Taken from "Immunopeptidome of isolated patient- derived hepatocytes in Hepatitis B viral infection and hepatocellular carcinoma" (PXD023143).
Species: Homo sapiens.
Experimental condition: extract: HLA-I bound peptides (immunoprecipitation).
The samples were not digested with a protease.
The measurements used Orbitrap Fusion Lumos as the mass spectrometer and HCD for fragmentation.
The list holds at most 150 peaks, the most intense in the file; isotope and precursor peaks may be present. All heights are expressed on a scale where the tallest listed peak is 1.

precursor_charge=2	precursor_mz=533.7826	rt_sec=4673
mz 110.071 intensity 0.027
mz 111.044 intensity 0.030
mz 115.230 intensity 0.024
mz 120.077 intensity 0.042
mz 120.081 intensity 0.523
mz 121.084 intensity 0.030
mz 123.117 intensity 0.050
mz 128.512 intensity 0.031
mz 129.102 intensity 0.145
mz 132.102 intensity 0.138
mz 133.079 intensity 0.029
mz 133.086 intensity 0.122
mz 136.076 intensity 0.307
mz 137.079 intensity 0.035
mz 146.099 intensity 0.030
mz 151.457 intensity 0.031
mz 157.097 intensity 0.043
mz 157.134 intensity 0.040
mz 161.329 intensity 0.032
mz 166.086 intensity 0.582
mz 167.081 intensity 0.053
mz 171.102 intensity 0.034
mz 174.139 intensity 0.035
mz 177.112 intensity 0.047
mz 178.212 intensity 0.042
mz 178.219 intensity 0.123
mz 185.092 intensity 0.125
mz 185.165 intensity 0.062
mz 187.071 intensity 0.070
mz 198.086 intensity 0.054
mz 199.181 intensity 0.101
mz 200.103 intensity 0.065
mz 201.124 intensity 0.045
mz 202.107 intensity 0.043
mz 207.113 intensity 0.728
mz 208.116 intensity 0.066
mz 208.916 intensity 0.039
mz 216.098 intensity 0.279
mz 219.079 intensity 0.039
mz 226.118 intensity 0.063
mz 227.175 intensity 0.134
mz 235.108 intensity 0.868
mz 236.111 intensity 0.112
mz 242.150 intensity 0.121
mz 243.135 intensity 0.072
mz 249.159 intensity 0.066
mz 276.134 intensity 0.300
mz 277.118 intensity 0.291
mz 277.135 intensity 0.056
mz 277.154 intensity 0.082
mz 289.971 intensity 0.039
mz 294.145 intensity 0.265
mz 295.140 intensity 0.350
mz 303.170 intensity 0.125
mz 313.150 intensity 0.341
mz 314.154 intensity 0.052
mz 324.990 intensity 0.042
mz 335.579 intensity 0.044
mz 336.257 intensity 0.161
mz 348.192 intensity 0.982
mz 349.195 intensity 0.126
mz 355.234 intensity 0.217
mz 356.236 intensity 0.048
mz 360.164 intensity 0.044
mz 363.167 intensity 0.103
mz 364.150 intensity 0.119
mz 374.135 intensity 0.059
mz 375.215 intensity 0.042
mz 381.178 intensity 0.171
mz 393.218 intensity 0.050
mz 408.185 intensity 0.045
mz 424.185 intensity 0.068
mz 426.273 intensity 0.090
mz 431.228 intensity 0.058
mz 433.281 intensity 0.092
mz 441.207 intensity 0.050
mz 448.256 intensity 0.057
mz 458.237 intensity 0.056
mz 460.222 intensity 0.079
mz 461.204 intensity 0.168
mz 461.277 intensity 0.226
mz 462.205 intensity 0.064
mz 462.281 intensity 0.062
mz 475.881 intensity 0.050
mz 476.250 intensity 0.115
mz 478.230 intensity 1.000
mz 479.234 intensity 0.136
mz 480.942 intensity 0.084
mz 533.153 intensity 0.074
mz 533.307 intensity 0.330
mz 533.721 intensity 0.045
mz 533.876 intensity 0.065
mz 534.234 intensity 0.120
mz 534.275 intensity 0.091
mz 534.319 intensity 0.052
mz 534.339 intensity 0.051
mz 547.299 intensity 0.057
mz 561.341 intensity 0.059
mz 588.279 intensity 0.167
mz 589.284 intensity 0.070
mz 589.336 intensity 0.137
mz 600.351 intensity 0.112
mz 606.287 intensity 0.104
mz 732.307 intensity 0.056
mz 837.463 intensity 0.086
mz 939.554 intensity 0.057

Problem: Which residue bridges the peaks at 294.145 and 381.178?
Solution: Spacing 87.033 -> serine (S), residue mass 87.032.

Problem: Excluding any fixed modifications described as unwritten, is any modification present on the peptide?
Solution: Modifications to report: none.

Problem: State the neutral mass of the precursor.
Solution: 1065.551 Da, calculated as (m/z − 1.00728) × 2.

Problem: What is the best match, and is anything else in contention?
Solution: AYLLQPSQF - 99%

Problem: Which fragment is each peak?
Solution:
| m/z | ion |
|---|---|
| 120.081 | Imm-F |
| 121.084 | Imm-F iso1 |
| 136.076 | Imm-Y |
| 137.079 | Imm-Y iso1 |
| 157.097 | int. PS-CO |
| 166.086 | y(1) |
| 167.081 | int. PS-H2O |
| 185.092 | int. PS |
| 198.086 | int. SQ-H2O |
| 199.181 | int. LL-CO |
| 207.113 | a(2) |
| 208.116 | a(2) iso1 |
| 216.098 | int. SQ |
| 226.118 | int. QP |
| 227.175 | int. LL |
| 235.108 | b(2) |
| 236.111 | b(2) iso1 |
| 242.150 | int. LQ |
| 249.159 | int. YL-CO |
| 276.134 | y(2)-H2O |
| 277.118 | y(2)-NH3 |
| 277.135 | y(2)-H2O iso1 |
| 277.154 | int. YL |
| 294.145 | y(2) |
| 295.140 | int. QPS-H2O |
| 313.150 | int. QPS |
| 314.154 | int. QPS iso1 |
| 348.192 | b(3) |
| 349.195 | b(3) iso1 |
| 355.234 | int. LLQ |
| 356.236 | int. LLQ iso1 |
| 363.167 | y(3)-H2O |
| 364.150 | y(3)-NH3 |
| 381.178 | y(3) |
| 433.281 | a(4) |
| 441.207 | int. QPSQ |
| 460.222 | y(4)-H2O |
| 461.204 | y(4)-NH3 |
| 461.277 | b(4) |
| 462.205 | y(4)-NH3 iso1 |
| 462.281 | b(4) iso1 |
| 478.230 | y(4) |
| 479.234 | y(4) iso1 |
| 561.341 | a(5) |
| 588.279 | y(5)-H2O |
| 589.284 | y(5)-H2O iso1 |
| 589.336 | b(5) |
| 606.287 | y(5) |

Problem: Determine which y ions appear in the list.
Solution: y1, y2, y3, y4 and y5.

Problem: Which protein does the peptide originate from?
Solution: Complement component C8 beta chain (C8B, P07358), residues 87 to 95.

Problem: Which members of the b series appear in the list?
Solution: b2, b3, b4 and b5.

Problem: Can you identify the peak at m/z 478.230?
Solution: m/z 478.230 represents y(4), namely the last 4 residues (PSQF), charge 1+.